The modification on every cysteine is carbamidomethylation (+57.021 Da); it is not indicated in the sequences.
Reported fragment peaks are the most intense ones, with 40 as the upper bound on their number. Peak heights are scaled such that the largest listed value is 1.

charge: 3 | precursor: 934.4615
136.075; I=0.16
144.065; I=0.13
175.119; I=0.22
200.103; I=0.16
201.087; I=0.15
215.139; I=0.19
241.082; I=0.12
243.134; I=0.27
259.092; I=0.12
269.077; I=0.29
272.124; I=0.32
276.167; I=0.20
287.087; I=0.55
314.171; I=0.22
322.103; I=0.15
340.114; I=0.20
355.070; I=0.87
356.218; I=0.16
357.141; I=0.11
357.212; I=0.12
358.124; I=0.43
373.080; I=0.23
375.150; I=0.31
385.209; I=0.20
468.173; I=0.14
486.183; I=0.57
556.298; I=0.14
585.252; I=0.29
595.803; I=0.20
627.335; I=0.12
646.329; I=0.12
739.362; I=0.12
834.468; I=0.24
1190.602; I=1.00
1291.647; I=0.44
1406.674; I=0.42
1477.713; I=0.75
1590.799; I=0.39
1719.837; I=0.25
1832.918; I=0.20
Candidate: (ac)-EDAQVAAEILEIADTPSGDKTSLETR
Estimated confidence: 0.99
Mass error: +0.4 ppm; Explained intensity: 80%; Backbone bonds with an ion: 14 of 25
Peak assignments: 175.119 [y1], 276.167 [y2], 834.468 [y7], 1190.602 [y11], 595.803 [y11(2+)], 1291.647 [y12], 646.329 [y12(2+)], 1406.674 [y13], 1477.713 [y14], 739.362 [y14(2+)], 1590.799 [y15], 1719.837 [y16], 1832.918 [y17], 287.087 [b2], 358.124 [b3], 486.183 [b4], 585.252 [b5], 269.077 [b2-H2O], 340.114 [b3-H2O], 468.173 [b4-H2O], 144.065 [a1], 259.092 [a2], 200.103 [internal-AQ], 201.087 [internal-AE], 215.139 [internal-EI-CO], 243.134 [internal-EI], 272.124 [internal-AAE], 314.171 [internal-AEI], 356.218 [internal-EIL], 357.141 [internal-PSGD], 385.209 [internal-AAEI]

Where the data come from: Sample from Homo sapiens. Sample conditions: clinical group: histologically normal; time: fetal; material: heart; extract: SDS-PAGE gel protein fractionation; method: gel fractionation, LTQ Orbitrap Velos; fraction: 12. Proteolysis: trypsin. The fragments were produced by HCD.